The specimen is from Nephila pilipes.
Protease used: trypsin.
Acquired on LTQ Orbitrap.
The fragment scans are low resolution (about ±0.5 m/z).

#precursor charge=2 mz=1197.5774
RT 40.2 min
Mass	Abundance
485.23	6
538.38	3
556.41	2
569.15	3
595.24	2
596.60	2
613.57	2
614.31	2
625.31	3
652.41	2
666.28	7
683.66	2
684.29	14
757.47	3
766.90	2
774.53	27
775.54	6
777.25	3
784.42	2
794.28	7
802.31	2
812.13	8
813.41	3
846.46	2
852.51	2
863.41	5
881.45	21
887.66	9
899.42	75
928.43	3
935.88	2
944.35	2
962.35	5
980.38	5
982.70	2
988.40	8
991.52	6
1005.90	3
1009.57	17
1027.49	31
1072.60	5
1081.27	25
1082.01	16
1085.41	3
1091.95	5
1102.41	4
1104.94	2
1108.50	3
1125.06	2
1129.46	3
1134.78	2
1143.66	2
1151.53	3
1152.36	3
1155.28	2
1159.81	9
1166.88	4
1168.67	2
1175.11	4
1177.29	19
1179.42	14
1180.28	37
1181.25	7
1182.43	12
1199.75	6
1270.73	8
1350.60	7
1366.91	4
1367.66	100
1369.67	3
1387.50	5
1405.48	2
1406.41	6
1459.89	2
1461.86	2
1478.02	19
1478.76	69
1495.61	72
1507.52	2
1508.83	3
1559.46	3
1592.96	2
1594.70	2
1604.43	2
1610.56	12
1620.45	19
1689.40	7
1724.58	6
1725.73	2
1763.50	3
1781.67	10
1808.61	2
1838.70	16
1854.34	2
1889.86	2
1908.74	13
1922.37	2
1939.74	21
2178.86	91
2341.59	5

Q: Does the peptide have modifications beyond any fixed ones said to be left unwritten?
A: Yes, it is modified: carbamidomethylation on C18.

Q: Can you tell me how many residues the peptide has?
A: The peptide has 23 residues.

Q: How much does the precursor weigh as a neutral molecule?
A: Neutral mass: 2393.140 Da; formula: (m/z − 1.00728) × 2.

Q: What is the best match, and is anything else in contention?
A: SKPAATGGNDQPAPNTIC[Carbamidomethyl]ENVPR
Estimated confidence: 0.99
Alternatives: none found

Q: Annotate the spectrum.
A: 485.23 [y4]; 614.31 [y5]; 774.53 [y6]; 887.66 [y7]; 988.40 [y8]; 1102.41 [y9]; 1270.73 [y11]; 1367.66 [y12]; 684.29 [y12 2+]; 1495.61 [y13]; 1610.56 [y14]; 1724.58 [y15]; 1781.67 [y16]; 1838.70 [y17]; 1939.74 [y18]; 1005.90 [y19 2+]; 2178.86 [y21]; 784.42 [b9]; 899.42 [b10]; 1027.49 [b11]; 1406.41 [b15]; 1507.52 [b16]; 1620.45 [b17]; 1085.41 [y9-NH3]; 1182.43 [y10-NH3]; 1350.60 [y12-NH3]; 595.24 [b7-H2O]; 652.41 [b8-H2O]; 881.45 [b10-H2O]; 1009.57 [b11-H2O]; 1177.29 [b13-H2O]; 775.54 [y6 iso1]; 1725.73 [y15 iso1]

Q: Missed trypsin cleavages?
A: No missed cleavages.